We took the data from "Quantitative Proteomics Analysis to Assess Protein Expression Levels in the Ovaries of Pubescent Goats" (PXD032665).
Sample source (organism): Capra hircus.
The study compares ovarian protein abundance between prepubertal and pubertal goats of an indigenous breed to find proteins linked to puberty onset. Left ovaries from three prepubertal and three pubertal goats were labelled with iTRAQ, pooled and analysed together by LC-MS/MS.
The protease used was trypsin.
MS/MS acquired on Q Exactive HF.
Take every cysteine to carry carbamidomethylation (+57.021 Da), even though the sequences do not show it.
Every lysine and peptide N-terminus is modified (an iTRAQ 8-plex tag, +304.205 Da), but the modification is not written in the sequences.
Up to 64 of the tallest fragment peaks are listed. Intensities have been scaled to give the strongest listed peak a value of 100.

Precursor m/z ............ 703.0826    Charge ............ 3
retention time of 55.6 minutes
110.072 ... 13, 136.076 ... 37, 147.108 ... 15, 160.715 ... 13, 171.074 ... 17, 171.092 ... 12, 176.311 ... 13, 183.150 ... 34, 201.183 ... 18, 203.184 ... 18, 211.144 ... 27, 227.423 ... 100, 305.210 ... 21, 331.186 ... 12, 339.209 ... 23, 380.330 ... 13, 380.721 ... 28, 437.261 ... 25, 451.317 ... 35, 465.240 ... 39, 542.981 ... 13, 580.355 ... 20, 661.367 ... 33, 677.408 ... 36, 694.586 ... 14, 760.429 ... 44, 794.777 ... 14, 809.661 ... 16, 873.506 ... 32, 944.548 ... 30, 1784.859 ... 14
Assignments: y1 451.317 | y2 580.355 | y3 677.408 | y3^2 339.209 | b1 465.240 | b3 661.367 | b4 760.429 | b5 873.506 | b6 944.548 | int(PL-CO) 183.150 | int(PL) 211.144 | Y immonium 136.076 | cleaved tag 305.210
Rank 1: CPVVLAPLLYPEK 0.99
Mods: only the fixed ones | Formula: C85[13C]14H163N21[15N]2O24S | Mass error: -5.3 ppm | Backbone bonds with an ion: 8 of 12 | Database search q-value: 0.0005 | Source protein: CCR4-NOT transcription complex subunit 1 (CNOT1, A0A452E3Z9) | Order not fixed by the main ion series: P2-V3, P7-Y10